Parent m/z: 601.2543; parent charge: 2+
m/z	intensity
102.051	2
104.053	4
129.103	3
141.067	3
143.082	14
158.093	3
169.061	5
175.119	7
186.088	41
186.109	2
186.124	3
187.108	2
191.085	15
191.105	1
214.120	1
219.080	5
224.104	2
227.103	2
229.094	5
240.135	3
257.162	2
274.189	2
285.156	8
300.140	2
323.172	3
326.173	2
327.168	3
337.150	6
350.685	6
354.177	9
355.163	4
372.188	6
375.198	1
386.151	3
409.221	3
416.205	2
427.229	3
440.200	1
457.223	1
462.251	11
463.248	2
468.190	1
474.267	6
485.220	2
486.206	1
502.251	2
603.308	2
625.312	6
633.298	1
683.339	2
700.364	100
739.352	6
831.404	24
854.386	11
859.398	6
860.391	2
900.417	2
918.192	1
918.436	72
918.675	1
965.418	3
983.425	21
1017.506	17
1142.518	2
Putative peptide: SMEDNYGMVR
How sure: high, 99%
Other candidates: -
PTMs: none
Chemical formula: C48H76N14O18S2
Calculated mass: 1200.4903 Da
Precursor mass error: +3.1 ppm
Protein match: HEAT repeat protein (MMP1033, Q6LYF8)
Order not shown by the fragments: S1-M2, G7-M8
Ions assigned: 104.053: M immonium, 158.093: y1-NH3, 175.119: y1, 191.085: a2, 219.080: b2, 257.162: y2-NH3, 274.189: y2, 462.251: y4, 625.312: y5, 739.352: y6, 854.386: y7, 965.418: y8-H2O, 983.425: y8
Probable co-eluting peptide: ANVSMPEVAER, charge 2, m/z 601.80; its peaks: 186.088: b2, 285.156: b3, 372.188: b4, 375.198: y3, 474.267: y4, 603.308: y5, 700.364: y6, 831.404: y7, 918.436: y8, 1017.506: y9

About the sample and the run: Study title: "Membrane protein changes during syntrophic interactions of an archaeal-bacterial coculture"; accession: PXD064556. Species in the dataset: Nitratidesulfovibrio vulgaris str. Hildenborough and Methanococcus maripaludis S2. Enzyme: trypsin. Instrument: Orbitrap Exploris 480; fragmentation: HCD.